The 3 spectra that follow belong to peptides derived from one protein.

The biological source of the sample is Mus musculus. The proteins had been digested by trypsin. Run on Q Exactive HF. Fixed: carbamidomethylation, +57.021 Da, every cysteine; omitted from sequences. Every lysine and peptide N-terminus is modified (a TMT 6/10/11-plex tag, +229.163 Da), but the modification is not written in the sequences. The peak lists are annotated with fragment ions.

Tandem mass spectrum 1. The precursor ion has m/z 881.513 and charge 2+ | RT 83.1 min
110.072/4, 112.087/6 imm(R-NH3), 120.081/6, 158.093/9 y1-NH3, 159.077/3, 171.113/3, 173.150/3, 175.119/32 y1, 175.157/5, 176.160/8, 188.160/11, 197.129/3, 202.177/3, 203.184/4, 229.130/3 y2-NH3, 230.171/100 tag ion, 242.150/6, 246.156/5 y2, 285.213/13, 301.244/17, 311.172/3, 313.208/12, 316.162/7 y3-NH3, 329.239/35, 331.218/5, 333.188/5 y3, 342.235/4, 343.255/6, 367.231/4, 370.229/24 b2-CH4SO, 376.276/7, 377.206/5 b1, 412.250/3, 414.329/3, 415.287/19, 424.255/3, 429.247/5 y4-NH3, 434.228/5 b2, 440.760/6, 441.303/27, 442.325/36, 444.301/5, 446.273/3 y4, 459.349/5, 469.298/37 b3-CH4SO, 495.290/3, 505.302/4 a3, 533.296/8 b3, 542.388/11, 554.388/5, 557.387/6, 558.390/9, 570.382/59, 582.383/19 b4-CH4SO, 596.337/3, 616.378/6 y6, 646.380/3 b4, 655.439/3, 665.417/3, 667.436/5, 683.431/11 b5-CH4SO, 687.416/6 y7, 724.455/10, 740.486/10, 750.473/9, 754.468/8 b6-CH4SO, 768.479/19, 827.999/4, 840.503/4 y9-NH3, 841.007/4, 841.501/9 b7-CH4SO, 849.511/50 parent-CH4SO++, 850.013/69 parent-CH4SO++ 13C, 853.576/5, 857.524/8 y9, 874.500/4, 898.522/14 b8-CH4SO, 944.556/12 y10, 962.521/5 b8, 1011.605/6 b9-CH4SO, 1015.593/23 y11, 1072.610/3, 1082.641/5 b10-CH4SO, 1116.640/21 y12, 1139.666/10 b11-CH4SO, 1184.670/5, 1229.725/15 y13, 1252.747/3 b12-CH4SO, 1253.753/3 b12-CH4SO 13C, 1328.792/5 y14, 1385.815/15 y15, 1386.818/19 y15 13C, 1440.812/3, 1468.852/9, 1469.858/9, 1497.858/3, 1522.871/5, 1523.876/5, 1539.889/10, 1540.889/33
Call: M[+15.9949]GVITASGLAGLLSAR [confident]

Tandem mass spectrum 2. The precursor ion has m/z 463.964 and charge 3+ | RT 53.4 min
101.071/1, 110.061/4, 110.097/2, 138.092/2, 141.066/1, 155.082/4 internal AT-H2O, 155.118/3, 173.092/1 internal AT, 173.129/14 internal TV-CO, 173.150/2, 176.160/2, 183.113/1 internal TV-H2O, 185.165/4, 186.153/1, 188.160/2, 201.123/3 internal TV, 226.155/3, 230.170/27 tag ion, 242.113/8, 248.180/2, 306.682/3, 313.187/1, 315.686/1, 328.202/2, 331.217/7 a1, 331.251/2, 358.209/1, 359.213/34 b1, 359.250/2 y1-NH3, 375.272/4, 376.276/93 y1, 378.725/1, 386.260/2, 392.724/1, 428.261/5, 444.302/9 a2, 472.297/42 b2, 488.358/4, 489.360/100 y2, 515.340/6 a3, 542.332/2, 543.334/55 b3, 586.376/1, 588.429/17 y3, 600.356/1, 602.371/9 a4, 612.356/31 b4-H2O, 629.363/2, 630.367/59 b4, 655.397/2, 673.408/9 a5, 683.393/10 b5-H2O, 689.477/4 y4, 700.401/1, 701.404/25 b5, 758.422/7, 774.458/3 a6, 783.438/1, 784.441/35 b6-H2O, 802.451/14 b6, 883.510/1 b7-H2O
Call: ELASATVIK [confident]

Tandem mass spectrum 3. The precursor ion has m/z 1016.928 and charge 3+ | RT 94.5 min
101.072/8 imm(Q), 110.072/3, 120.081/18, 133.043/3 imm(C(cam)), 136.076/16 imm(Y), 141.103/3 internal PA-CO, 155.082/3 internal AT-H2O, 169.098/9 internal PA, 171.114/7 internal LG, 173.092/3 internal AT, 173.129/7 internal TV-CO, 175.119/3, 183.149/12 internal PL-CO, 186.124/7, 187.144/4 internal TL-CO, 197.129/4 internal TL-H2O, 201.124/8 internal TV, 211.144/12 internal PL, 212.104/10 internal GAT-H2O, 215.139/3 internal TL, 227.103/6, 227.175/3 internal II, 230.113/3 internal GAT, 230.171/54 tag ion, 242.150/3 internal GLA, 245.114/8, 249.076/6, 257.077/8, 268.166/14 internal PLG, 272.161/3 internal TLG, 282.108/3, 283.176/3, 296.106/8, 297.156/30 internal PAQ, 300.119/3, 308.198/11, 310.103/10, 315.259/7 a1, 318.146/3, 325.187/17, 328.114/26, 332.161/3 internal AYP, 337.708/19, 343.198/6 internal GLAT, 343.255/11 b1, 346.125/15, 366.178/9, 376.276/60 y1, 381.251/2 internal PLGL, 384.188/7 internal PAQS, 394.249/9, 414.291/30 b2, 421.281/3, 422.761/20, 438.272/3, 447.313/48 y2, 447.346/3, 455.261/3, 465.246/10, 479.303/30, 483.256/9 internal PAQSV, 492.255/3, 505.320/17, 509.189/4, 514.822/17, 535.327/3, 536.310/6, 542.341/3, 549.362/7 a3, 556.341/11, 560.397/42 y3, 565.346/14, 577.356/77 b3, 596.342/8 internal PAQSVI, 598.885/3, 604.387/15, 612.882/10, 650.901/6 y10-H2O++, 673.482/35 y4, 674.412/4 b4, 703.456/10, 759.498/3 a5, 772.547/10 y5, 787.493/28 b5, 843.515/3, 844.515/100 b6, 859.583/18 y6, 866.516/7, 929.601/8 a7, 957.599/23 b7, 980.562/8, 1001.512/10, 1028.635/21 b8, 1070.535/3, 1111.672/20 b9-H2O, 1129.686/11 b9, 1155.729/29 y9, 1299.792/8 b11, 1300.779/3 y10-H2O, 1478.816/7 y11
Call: IAYPLGLATLGATVCYPAQSVIIAK [confident]

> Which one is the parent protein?
MICOS complex subunit Mic27 (Apool, Q78IK4).

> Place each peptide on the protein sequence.
MGVITASGLAGLLSAR (115-130), IAYPLGLATLGATVCYPAQSVIIAK (138-162), ELASATVIK (223-231).

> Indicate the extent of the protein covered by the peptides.
Coverage 19% (50/265 residues).